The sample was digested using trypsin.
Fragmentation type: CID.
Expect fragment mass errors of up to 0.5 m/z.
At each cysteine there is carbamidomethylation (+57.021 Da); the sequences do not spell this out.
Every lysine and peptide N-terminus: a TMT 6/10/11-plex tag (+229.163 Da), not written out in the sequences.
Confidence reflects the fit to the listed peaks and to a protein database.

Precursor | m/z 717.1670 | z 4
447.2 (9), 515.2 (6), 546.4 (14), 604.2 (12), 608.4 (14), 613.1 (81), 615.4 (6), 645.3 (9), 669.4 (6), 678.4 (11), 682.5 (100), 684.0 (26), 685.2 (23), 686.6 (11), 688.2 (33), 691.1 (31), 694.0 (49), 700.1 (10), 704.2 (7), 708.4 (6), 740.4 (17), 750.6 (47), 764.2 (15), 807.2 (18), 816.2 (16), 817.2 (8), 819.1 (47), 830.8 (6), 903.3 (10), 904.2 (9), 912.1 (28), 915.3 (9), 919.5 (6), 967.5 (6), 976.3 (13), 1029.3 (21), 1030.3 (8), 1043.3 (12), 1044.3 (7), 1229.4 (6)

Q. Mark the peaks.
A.
447.2	y2 +AK
704.2	y4 +QE
1029.3	y7 +PVE
515.2	y7^2
694.0	y8^2 +K
750.6	y9^2 +L
819.1	y10^2 +H
546.4	y10^3
912.1	y11^2 +W
608.4	y11^3
976.3	y12^2 +Q
604.2	b4
915.3	b7 +LVV
1043.3	b8 +Q
1229.4	b9 +W
615.4	b9^2
740.4	b11^2 +HL
919.5	b12^2 +K
613.1	b12^3
764.2	b16^3
807.2	b17^3 +E
830.8	b18^3 +A
684.0	b10^2 or y13^3
816.2	b6 or y5-NH3
1030.3	y7 isotope
1044.3	b8 isotope

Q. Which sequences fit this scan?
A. STGELVVQWHLKPVEQEAK
Conf.: 99%
Not ruled out: -

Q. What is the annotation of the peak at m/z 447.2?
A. Assignment for m/z 447.2: y2, i.e. the last 2 residues (AK), charge 1+.

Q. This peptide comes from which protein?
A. Large ribosomal subunit protein uL30m (Mrpl30, Q9D7N6), residues 141 to 159.

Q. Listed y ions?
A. y2, y4, y7, y8, y9, y10, y11 and y12.

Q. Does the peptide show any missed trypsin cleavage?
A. It has none.